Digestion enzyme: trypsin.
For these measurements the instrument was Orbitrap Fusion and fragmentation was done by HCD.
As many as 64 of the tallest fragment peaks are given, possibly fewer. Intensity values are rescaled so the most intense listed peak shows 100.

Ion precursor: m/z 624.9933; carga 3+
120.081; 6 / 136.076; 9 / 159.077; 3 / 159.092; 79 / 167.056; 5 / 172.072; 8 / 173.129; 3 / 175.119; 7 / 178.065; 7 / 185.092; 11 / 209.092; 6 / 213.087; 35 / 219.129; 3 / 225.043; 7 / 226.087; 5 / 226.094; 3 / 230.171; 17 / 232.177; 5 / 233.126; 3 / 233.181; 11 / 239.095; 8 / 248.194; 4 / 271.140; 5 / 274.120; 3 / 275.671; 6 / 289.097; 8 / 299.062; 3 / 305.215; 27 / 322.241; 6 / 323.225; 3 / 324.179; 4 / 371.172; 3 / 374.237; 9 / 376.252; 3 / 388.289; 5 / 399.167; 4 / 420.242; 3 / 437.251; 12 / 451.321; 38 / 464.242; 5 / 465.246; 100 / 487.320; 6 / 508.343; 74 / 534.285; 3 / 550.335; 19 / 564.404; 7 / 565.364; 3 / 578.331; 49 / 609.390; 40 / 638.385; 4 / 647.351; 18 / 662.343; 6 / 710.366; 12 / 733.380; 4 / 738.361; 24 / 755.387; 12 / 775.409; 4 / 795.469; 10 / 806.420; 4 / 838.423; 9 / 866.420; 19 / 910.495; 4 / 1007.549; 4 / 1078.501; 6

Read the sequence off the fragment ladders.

The 3+ precursor ion, m/z 624.9933, has neutral mass 1871.958 Da.

From a start of water plus a proton (19.018), the y ions read from the C-terminal end:
y1 451.321: +432.303 = K(+304.21)
y2 508.343: +57.022 = G
y3 609.390: +101.047 = T
y4 795.469: +186.079 = W
y5 910.495: +115.026 = D
y6 1007.549: +97.054 = P
MH+ - last y ion: 865.42 = unidentified residues

b series | from N-terminus | start H+ (1.007):
b1 465.246: +464.239 = C(+57.02) with the terminal +304.21
b2 578.331: +113.085 = L/I
b3 738.361: +160.030 = C(+57.02)
b4 866.420: +128.059 = Q
b6 1078.501: +212.081 = a gap that may be D + P (this step gives no order)

The peptide matched here is (tmtpro)-C(cam)IC(cam)QPDWTGK(tmtpro); its mass is calculated as 1871.952 Da. The mass differences alone cannot distinguish L from I.

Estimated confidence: 99%
Fragment assignments: 159.077 is int. TG, 159.092 is W immonium, 185.092 is int. PD-28, 213.087 is int. PD, 274.120 is int. IC(cam), 289.097 is int. C(cam)Q, 305.215 is whole tag, 399.167 is int. PDW, 437.251 is a1, 451.321 is y1, 465.246 is b1, 508.343 is y2, 550.335 is a2, 578.331 is b2, 609.390 is y3, 710.366 is a3, 738.361 is b3, 795.469 is y4, 838.423 is a4, 866.420 is b4, 910.495 is y5, 1007.549 is y6, 1078.501 is b6